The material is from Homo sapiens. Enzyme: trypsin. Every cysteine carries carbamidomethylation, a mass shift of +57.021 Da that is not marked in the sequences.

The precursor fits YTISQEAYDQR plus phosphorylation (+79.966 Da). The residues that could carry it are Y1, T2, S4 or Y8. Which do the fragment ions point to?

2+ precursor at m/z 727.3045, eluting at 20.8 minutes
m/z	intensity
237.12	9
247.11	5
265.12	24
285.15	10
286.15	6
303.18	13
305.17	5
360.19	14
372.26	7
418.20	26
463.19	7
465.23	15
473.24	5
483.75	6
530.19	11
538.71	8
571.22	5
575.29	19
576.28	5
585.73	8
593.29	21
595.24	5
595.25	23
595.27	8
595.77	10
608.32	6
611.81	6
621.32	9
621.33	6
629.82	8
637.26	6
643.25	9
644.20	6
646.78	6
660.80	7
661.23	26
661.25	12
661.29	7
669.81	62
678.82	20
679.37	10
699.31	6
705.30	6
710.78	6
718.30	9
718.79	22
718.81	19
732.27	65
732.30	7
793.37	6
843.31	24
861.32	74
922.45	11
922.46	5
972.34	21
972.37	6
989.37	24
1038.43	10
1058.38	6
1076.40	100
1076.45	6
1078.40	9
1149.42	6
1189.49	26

Judged by y4 at 661.23, y5 at 732.27 and y6 at 861.32, the fit is to Y8 and not to S4. A modification at Y8 accounts for y5 at 732.27, y6 at 861.32 and y8 at 1076.40, whereas one at T2 does not. Agreement with y5 at 732.27, y6 at 861.32 and y8 at 1076.40 is found for Y8 but not for Y1. Site: Y8. Peptide: YTISQEAY[Phospho]DQR.

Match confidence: confident
Ions assigned: 237.12 a2, 247.11 b2-H2O, 265.12 b2, 303.18 y2, 360.19 b3-H2O, 418.20 y3, 465.23 b4, 530.19 y8-NH3(2+), 538.71 y8(2+), 575.29 b5-H2O, 593.29 b5, 595.25 y9(2+), 637.26 y10-NH3(2+), 644.20 y4-NH3, 661.23 y4, 705.30 b6-NH3, 718.30 parent-H2O(2+), 718.79 parent-NH3(2+), 732.27 y5, 793.37 b7, 843.31 y6-H2O, 861.32 y6, 972.34 y7-NH3, 989.37 y7, 1058.38 y8-H2O, 1076.40 y8, 1189.49 y9